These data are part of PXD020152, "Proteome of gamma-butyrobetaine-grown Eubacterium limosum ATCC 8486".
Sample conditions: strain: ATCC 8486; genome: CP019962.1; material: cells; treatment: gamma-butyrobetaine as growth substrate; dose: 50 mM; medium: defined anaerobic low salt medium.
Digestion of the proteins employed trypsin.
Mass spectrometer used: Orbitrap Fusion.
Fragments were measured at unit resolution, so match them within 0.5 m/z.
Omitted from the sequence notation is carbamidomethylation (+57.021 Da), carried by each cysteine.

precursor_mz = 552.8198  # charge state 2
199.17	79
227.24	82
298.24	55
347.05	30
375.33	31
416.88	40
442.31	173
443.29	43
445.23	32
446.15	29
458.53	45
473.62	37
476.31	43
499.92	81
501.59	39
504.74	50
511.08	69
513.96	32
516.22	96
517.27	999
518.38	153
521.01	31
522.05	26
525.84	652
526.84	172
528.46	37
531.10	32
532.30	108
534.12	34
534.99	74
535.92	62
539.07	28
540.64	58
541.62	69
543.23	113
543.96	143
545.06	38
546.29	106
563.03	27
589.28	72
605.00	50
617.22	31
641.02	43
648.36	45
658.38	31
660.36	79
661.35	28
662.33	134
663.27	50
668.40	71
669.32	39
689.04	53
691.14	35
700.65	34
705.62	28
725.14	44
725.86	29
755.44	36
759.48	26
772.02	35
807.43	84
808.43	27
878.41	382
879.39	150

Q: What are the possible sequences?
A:
- LIAFALEAEK [99%]

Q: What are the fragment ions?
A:
199.17	a2
227.24	b2
298.24	b3
445.23	b4
476.31	y4
516.22	b5
543.96	prec-H2O^2+
589.28	y5
660.36	y6
661.35	y6 iso1
807.43	y7
808.43	y7 iso1
878.41	y8
879.39	y8 iso1